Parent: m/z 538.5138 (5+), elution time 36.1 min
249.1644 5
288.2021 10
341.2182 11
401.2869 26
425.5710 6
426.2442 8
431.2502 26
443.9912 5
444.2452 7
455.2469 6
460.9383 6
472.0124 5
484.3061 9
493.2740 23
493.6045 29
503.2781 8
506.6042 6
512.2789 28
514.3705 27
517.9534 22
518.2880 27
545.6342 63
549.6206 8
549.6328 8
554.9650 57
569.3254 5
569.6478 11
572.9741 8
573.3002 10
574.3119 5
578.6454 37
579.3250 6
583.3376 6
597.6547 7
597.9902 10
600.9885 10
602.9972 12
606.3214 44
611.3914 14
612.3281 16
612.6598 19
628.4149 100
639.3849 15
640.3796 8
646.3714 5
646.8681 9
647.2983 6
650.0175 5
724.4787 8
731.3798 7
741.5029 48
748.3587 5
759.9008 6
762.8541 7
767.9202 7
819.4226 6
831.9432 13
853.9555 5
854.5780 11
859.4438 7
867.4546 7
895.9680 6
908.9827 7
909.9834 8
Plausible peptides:
* ARLRTATLRHDADGQATLLNLLLR 0.99
Mods: none; Mass error: +0.7 ppm; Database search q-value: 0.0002; From protein: 26S proteasome non-ATPase regulatory subunit 3 (Psmd3, P14685); Precursor neutral mass: 2687.533 Da
Annotated peaks: 249.1644 is b4++, 288.2021 is y2, 341.2182 is internal-LLN, 401.2869 is y3, 431.2502 is b11+++, 493.2740 is b13+++, 493.6045 is b13+++ M+1, 512.2789 is b14+++, 514.3705 is y4, 554.9650 is b15+++, 578.6454 is b16+++, 611.3914 is y5-NH3, 612.3281 is b17+++, 612.6598 is b17+++ M+1, 628.4149 is y5, 646.3714 is b11++, 650.0175 is b18+++, 724.4787 is y6-NH3, 741.5029 is y6, 767.9202 is b14++, 831.9432 is b15++, 854.5780 is y7, 867.4546 is b16++, 908.9827 is b17-H2O++

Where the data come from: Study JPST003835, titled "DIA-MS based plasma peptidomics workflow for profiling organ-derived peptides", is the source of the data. Sample species: Mus musculus. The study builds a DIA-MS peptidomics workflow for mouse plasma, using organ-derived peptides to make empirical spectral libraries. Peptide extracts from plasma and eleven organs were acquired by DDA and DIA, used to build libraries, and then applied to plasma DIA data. Recorded for this sample: material: cerebellum; extract: endogenous peptide extract. A protease was not used on the sample before the peptides were measured. Analysis was carried out on timsTOF HT.